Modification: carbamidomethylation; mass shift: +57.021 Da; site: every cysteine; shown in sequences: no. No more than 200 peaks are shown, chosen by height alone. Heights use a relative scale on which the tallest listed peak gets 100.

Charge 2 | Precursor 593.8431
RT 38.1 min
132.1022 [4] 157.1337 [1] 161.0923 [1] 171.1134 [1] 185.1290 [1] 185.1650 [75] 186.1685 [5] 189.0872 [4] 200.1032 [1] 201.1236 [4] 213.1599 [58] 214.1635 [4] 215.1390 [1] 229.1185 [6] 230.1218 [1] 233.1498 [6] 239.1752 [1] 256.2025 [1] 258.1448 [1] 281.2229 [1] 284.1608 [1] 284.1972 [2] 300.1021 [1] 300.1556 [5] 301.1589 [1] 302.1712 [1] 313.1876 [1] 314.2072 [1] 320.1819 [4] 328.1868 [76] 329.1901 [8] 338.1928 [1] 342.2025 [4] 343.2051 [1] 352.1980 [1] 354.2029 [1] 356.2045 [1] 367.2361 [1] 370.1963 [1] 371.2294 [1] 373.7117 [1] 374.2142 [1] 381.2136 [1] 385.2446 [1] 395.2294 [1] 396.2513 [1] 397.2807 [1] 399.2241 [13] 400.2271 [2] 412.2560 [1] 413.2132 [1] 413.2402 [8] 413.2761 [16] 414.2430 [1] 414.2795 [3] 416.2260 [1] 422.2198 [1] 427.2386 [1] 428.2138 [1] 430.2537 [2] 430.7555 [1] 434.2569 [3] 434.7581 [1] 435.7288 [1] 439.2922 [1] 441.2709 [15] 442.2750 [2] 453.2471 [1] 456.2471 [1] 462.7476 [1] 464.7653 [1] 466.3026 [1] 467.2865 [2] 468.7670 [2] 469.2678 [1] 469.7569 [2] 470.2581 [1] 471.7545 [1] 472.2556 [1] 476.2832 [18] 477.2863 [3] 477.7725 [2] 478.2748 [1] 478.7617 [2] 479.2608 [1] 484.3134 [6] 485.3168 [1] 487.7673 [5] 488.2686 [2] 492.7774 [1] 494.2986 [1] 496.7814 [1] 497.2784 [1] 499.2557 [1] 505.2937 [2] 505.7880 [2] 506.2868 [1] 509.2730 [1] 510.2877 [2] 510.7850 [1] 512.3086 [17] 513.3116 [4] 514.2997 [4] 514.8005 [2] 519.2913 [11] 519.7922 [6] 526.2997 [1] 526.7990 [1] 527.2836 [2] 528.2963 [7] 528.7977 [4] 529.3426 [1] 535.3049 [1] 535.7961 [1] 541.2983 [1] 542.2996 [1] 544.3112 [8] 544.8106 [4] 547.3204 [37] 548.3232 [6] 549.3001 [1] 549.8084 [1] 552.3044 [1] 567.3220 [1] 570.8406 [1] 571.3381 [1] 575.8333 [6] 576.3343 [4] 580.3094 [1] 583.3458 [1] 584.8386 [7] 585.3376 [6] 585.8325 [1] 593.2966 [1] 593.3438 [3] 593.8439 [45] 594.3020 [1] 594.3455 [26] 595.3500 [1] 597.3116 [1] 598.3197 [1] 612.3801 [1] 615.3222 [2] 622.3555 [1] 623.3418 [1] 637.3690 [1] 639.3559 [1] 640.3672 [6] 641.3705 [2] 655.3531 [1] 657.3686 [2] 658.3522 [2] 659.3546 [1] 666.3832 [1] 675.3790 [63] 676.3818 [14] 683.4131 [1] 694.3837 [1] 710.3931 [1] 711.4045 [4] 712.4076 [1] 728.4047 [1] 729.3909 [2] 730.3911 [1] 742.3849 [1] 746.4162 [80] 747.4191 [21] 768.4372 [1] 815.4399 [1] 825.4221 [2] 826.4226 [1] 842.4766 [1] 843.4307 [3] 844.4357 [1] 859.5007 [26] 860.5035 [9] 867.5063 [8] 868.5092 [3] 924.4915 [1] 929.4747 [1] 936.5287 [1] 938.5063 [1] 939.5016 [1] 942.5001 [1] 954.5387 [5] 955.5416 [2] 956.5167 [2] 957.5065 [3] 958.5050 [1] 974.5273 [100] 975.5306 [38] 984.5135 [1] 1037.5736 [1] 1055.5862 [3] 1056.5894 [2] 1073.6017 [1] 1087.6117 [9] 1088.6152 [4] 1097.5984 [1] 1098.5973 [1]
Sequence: VLDLAQARSTL, firm
Modifications: none | Elemental formula: C51H91N15O17 | Calculated monoisotopic mass: 1185.6717 Da | Error: -0.1 ppm | Share of listed intensity explained: 90% | Cleavages seen: 10 of 10 | Observed mass: 1185.672 Da | Stretches of unproven order: none
Ions assigned: y1 at 132.1022 | LA-28 internal at 157.1337 | ST-28 internal at 161.0923 | LA internal at 185.1290 | a2 at 185.1650 | a2 isotope at 186.1685 | ST internal at 189.0872 | AQ internal at 200.1032 | LD-28 internal at 201.1236 | b2 at 213.1599 | b2 isotope at 214.1635 | y2-18 at 215.1390 | LD internal at 229.1185 | LD internal isotope at 230.1218 | y2 at 233.1498 | DLA internal at 300.1556 | DLA internal isotope at 301.1589 | y3-18 at 302.1712 | LAQ internal at 313.1876 | y3 at 320.1819 | b3 at 328.1868 | b3 isotope at 329.1901 | y6^2+ at 338.1928 | LDL internal at 342.2025 | LDL internal isotope at 343.2051 | QAR internal at 356.2045 | y7^2+ at 373.7117 | y7^2+ isotope at 374.2142 | LDLA internal at 413.2402 | a4 at 413.2761 | LDLA internal isotope at 414.2430 | a4 isotope at 414.2795 | ARST internal at 416.2260 | AQAR internal at 427.2386 | DLAQ internal at 428.2138 | y8^2+ at 430.2537 | y8^2+ isotope at 430.7555 | b8^2+ at 434.2569 | b8^2+ isotope at 434.7581 | b4 at 441.2709 | b4 isotope at 442.2750 | b9-18^2+ at 468.7670 | b9-18^2+ isotope at 469.2678 | y4 at 476.2832 | y4 isotope at 477.2863 | b9^2+ at 477.7725 | b9^2+ isotope at 478.2748 | y9-18^2+ at 478.7617 | y9-18^2+ isotope at 479.2608 | a5 at 484.3134 | a5 isotope at 485.3168 | y9^2+ at 487.7673 | y9^2+ isotope at 488.2686 | b5-18 at 494.2986 | b5 at 512.3086 | b5 isotope at 513.3116 | b10-18^2+ at 519.2913 | b10-18^2+ isotope at 519.7922 | b10^2+ at 528.2963 | b10^2+ isotope at 528.7977 | y10-18^2+ at 535.3049 | y10-17^2+ at 535.7961 | y10^2+ at 544.3112 | y10^2+ isotope at 544.8106 | y5 at 547.3204 | y5 isotope at 548.3232 | prec-18^2+ at 584.8386 | prec-18^2+ isotope at 585.3376 | prec^2+ at 593.8439 | prec^2+ isotope at 594.3455 | b6-18 at 622.3555 | b6-17 at 623.3418 | b6 at 640.3672 | b6 isotope at 641.3705 | y6-18 at 657.3686 | y6-17 at 658.3522 | y6-17 isotope at 659.3546 | y6 at 675.3790 | y6 isotope at 676.3818 | a7 at 683.4131 | b7-17 at 694.3837 | b7 at 711.4045 | b7 isotope at 712.4076 | y7-18 at 728.4047 | y7-17 at 729.3909 | y7-17 isotope at 730.3911 | y7 at 746.4162 | y7 isotope at 747.4191 | y8-17 at 842.4766 | y8 at 859.5007 | y8 isotope at 860.5035 | b8 at 867.5063 | b8 isotope at 868.5092 | b9-18 at 936.5287 | b9 at 954.5387 | b9 isotope at 955.5416 | y9-18 at 956.5167 | y9-17 at 957.5065 | y9-17 isotope at 958.5050 | y9 at 974.5273 | y9 isotope at 975.5306 | b10-18 at 1037.5736 | b10 at 1055.5862 | b10 isotope at 1056.5894 | y10 at 1087.6117 | y10 isotope at 1088.6152

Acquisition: Sample conditions: run type: standard. Note that fragmentation was by HCD. Material: synthetic peptides.